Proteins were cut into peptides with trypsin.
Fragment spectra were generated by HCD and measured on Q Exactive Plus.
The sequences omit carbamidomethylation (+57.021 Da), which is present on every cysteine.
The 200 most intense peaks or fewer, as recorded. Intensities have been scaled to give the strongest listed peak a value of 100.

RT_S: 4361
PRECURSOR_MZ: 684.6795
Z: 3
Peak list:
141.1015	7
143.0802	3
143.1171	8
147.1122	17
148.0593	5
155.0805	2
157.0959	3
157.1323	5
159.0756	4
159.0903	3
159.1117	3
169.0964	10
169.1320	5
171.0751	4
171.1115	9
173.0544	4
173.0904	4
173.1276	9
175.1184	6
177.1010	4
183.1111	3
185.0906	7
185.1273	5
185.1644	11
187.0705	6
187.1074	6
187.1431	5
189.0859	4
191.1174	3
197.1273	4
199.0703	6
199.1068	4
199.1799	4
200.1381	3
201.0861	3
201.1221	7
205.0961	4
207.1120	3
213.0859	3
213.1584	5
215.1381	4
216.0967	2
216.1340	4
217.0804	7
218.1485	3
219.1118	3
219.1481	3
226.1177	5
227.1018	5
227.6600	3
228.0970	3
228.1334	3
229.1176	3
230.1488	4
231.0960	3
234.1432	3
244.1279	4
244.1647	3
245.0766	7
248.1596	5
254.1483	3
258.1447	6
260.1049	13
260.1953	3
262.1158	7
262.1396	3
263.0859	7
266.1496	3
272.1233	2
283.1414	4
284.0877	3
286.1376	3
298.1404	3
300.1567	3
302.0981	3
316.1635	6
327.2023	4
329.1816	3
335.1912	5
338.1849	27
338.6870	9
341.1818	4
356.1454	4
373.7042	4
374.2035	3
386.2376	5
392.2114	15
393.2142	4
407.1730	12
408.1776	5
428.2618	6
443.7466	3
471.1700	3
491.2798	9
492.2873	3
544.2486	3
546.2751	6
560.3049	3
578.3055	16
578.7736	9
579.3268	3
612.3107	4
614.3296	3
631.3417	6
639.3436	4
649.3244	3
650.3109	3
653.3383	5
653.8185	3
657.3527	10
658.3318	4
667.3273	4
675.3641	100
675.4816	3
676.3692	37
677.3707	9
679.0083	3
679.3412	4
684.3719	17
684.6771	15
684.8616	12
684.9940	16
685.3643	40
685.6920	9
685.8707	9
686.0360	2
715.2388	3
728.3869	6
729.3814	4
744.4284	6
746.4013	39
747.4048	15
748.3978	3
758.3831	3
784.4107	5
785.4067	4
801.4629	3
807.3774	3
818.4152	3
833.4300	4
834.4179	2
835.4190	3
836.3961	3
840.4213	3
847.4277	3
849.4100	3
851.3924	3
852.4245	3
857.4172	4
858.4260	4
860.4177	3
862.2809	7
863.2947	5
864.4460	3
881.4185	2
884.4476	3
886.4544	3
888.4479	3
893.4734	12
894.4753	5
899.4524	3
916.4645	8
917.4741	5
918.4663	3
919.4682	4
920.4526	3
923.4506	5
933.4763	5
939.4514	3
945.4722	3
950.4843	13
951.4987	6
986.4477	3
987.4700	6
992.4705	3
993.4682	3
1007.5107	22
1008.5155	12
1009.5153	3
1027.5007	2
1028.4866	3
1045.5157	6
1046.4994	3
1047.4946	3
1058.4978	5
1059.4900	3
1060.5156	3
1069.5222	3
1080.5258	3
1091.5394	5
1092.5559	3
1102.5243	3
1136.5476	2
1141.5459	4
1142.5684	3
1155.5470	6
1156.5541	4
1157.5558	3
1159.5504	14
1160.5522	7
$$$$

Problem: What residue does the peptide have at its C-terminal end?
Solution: Residue: lysine (K).

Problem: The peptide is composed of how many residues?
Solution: 22 amino acid residues.

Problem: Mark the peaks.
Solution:
mz,ion
141.1015,internal AP-28
143.1171,internal GL-28
147.1122,y1
157.0959,internal VG
159.0756,internal TG
159.1117,internal SV-28
169.0964,internal AP
171.0751,internal ST-18
171.1115,internal GL
173.0544,internal GD
173.1276,internal LS-28
177.1010,internal GF-28
183.1111,internal LS-18
185.0906,internal PS
187.0705,internal EG
187.1074,internal SV
189.0859,internal ST
191.1174,internal FA-28
199.1068,b2-17
201.1221,internal LS
205.0961,internal GF
216.1340,b2
217.0804,internal DE-28
219.1118,internal FA
226.1177,internal SVG-18
228.1334,b5-18^2
230.1488,y2-18
244.1279,internal SVG
245.0766,internal DE
248.1596,y2
258.1447,internal GLS
262.1158,internal GGF
284.0877,internal GDE-18
286.1376,internal LGD
302.0981,internal GDE
316.1635,internal FAP
329.1816,y7-18^2
335.1912,y3
338.1849,y7^2
338.6870,y7^2 isotope
341.1818,internal PSVG
373.7042,y8^2
374.2035,y4-18
386.2376,b4
392.2114,y4
393.2142,y4 isotope
491.2798,y5
492.2873,y5 isotope
560.3049,y6-18
578.3055,y6
631.3417,b7
653.8185,b14^2
657.3527,y7-18
658.3318,y7-17
675.3641,y7
676.3692,y7 isotope
677.3707,y7 2nd isotope
679.0083,p-17^3
679.3412,p-17^3 isotope
684.6771,p^3
728.3869,y8-18
729.3814,y8-17
744.4284,b8
746.4013,y8
747.4048,y8 isotope
784.4107,b9-17
881.4185,y19-18^2
893.4734,y9
894.4753,y9 isotope
899.4524,b10-17
916.4645,b10
917.4741,b10 isotope
933.4763,y10-17
950.4843,y10
1007.5107,y11
1008.5155,y11 isotope
1009.5153,y11 2nd isotope
1027.5007,b11-18
1028.4866,b11-17
1045.5157,b11
1102.5243,b12
1136.5476,y12
1141.5459,b13-18
1159.5504,b13
1160.5522,b13 isotope

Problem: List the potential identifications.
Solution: SKGLSTGLGDEGGFAPSVGSTK
Estimated probability: 0.99

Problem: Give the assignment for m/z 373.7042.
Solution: Peak at m/z 373.7042, assigned y8^2: the last 8 residues (APSVGSTK), charge 2+.

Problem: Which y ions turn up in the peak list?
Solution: y1, y2, y3, y4, y5, y6, y7, y8, y9, y10, y11 and y12.